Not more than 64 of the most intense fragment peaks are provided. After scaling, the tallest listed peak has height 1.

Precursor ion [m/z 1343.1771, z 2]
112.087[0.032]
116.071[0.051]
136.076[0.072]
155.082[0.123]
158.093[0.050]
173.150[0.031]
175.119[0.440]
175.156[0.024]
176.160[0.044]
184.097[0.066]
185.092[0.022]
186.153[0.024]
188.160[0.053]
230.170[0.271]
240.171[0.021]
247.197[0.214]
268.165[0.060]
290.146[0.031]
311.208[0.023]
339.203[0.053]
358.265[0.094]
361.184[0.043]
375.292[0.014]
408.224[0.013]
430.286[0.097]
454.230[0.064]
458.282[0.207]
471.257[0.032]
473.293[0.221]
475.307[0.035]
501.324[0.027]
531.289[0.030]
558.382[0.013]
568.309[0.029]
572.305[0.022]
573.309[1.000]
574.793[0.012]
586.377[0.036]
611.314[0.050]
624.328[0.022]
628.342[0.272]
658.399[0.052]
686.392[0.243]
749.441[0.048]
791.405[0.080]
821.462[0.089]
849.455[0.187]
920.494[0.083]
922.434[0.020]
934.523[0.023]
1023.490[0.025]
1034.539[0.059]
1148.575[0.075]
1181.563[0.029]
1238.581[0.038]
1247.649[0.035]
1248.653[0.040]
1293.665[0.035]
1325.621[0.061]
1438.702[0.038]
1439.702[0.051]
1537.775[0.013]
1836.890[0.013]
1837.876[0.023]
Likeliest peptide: [TMT6plex]-K[Succinyl]DLYANNVLSGGTTMYPGIADR (prob. 90%)
Chemical formula: C114[13C]4H186N29[15N]O39S; Error: +2.9 ppm; Matched intensity: 76%; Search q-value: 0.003; Measured neutral mass: 2684.340 Da; Residues whose order the peaks leave open: G12-T13, T14-M15, G18-I19
Annotation:
112.087[0.032] (R-NH3 immonium)
116.071[0.051] (?)
136.076[0.072] (Y immonium)
155.082[0.123] (int PG)
158.093[0.050] (y1-NH3)
173.150[0.031] (?)
175.119[0.440] (y1)
175.156[0.024] (?)
176.160[0.044] (?)
184.097[0.066] (?)
185.092[0.022] (?)
186.153[0.024] (?)
188.160[0.053] (?)
230.170[0.271] (tag ion)
240.171[0.021] (?)
247.197[0.214] (?)
268.165[0.060] (int PGI)
290.146[0.031] (y2)
311.208[0.023] (?)
339.203[0.053] (int PGIA)
358.265[0.094] (?)
361.184[0.043] (y3)
375.292[0.014] (?)
408.224[0.013] (?)
430.286[0.097] (a1)
454.230[0.064] (int PGIAD)
458.282[0.207] (b1)
471.257[0.032] (?)
473.293[0.221] (?)
475.307[0.035] (?)
501.324[0.027] (?)
531.289[0.030] (y5)
558.382[0.013] (?)
568.309[0.029] (?)
572.305[0.022] (?)
573.309[1.000] (b2)
574.793[0.012] (?)
586.377[0.036] (?)
611.314[0.050] (y6-NH3)
624.328[0.022] (?)
628.342[0.272] (y6)
658.399[0.052] (a3)
686.392[0.243] (b3)
749.441[0.048] (?)
791.405[0.080] (y7)
821.462[0.089] (a4)
849.455[0.187] (b4)
920.494[0.083] (b5)
922.434[0.020] (?)
934.523[0.023] (?)
1023.490[0.025] (y9)
1034.539[0.059] (b6)
1148.575[0.075] (b7)
1181.563[0.029] (y11)
1238.581[0.038] (y12)
1247.649[0.035] (b8)
1248.653[0.040] (b8 13C)
1293.665[0.035] (?)
1325.621[0.061] (y13)
1438.702[0.038] (y14)
1439.702[0.051] (y14 13C)
1537.775[0.013] (y15)
1836.890[0.013] (y18)
1837.876[0.023] (?)

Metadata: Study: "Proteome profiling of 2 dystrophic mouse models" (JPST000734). The sample is from Mus musculus. Sample conditions: strain: C57BL/6 background; material: tibialis anterior muscle; health: mixed: healthy and Duchenne muscular dystrophy models; multiplexed genotypes: wild type, mdx, mdx52 (3 mice each); fraction: IEF fraction 13. Digestion protease: trypsin. Instrument: Q Exactive (fragmentation by HCD).